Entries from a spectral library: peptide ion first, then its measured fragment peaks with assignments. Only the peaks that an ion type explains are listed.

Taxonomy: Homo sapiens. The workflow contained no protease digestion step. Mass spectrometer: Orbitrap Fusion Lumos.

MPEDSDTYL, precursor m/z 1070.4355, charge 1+
104.053 ... 15.7% [Imm-M]
201.105 ... 15.9% [a2]
229.099 ... 25.2% [b2]
295.164 ... 11.8% [y2]
342.128 ... 96.6% [internal-PED]
358.142 ... 44.3% [b3]
429.161 ... 21.1% [internal-PEDS]
473.171 ... 30.6% [b4]
544.188 ... 100.0% [internal-PEDSD]
560.202 ... 17.0% [b5]
645.235 ... 40.0% [internal-PEDSDT]
675.228 ... 28.2% [b6]
776.271 ... 21.5% [b7]
Reliability: 99%

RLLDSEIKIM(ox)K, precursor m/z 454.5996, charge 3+
102.055 ... 5.3% [Imm-E]
129.102 ... 34.7% [y1-18]
130.086 ... 4.0% [y1-17]
147.112 ... 4.4% [y1]
230.149 ... 1.9% [y2-64]
270.192 ... 3.5% [b2]
294.147 ... 3.3% [y2]
324.708 ... 7.0% [y5^2+]
343.233 ... 3.1% [y3-64]
355.279 ... 1.5% [a3]
383.276 ... 4.0% [b3]
407.230 ... 6.7% [y3]
432.745 ... 7.7% [y7^2+]
471.328 ... 4.8% [y4-64]
498.303 ... 29.4% [b4]
534.820 ... 4.5% [b9^2+]
535.327 ... 13.4% [y4]
567.324 ... 5.1% [b5-18]
584.410 ... 4.0% [y5-64]
585.335 ... 16.7% [b5]
648.412 ... 8.8% [y5]
686.381 ... 4.6% [a6]
714.377 ... 34.4% [b6]
799.459 ... 2.1% [a7]
800.487 ... 6.5% [y7-64]
827.457 ... 11.4% [b7]
1361.778 ... 100.0% [prec]
Reliability: 99%